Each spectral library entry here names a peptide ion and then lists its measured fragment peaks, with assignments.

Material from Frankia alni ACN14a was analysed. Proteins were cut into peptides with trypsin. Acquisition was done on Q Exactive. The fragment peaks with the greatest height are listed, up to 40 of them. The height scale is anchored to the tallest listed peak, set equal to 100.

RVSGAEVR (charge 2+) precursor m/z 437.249
274.1874  100 (y(2))
600.3105  67 (b(6))
428.7357  52 (parent-NH3^2+)
175.1191  47 (y(1))
572.3174  22 (a(6))
72.0815  16 (immonium V)
158.0925  15 (y(1)-NH3)
618.3210  14 (y(6))
70.0659  14
583.2839  12 (b(6)-NH3)
471.2684  11 (b(5))
112.0872  11 (immonium R-NH3)
157.1087  10 (y(1)-H2O)
211.1557  10
717.3914  9 (y(7))
257.1609  8 (y(2)-NH3)
428.2451  8 (parent-H2O^2+)
699.3793  7 (b(7))
115.0867  7
169.1336  7
407.7244  5
98.9845  5
555.2899  5
142.0972  5
84.0813  4
116.0710  4
671.3829  4 (a(7))
239.1499  4 (b(2)-NH3)
443.2742  4 (a(5))
102.0551  3 (immonium E)
140.0821  3
216.2864  2
197.1284  2
660.4208  2
209.1036  2
343.2082  2 (b(3))
175.1365  1
412.2113  1
88.0759  1
454.2393  1 (b(5)-NH3)
Probability: 0.99